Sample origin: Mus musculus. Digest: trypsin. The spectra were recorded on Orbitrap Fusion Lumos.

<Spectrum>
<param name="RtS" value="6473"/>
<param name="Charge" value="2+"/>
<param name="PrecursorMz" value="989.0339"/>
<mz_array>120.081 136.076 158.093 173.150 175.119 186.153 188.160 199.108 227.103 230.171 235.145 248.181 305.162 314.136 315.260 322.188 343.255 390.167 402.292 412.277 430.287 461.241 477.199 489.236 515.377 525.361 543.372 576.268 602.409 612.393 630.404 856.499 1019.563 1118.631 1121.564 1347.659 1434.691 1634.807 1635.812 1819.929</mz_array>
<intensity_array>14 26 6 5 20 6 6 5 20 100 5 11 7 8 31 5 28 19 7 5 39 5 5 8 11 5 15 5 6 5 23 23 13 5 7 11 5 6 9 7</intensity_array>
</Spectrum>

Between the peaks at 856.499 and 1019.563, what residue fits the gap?
The gap equals 163.064 and corresponds to tyrosine (Y), which has a residue mass of 163.063.

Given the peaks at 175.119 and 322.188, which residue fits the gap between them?
Between the peaks lies a gap of 147.069, matching phenylalanine (F), for which the residue mass is 147.068.

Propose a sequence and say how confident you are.
(+229.16)-ISLSPEYVYSVSTFR (99%)

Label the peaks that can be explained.
  230.171 intact tag
  430.287 b2
  315.260 a1
  343.255 b1
  136.076 imm(Y)
  856.499 b6
  630.404 b4
  227.103 int(PE)
  175.119 y1
  390.167 int(PEY)
  543.372 b3
  120.081 imm(F)
  1019.563 b7
  1347.659 y11
  515.377 a3
  1635.812 y14 iso1
  314.136 int(SPE)
  489.236 int(PEYV)
  1121.564 y9
  305.162 y2-NH3
  402.292 a2
  1634.807 y14
  158.093 y1-NH3
  602.409 a4
  1434.691 y12
  412.277 b2-H2O
  477.199 int(SPEY)
  1118.631 b8
  199.108 int(PE-CO)
  322.188 y2
  612.393 b4-H2O
  525.361 b3-H2O

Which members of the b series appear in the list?
b1, b2, b3, b4, b6, b7 and b8.

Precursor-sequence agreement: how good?
The m/z calculates to 989.0302, so the error is +3.8 ppm.

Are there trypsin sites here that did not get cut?
There are none.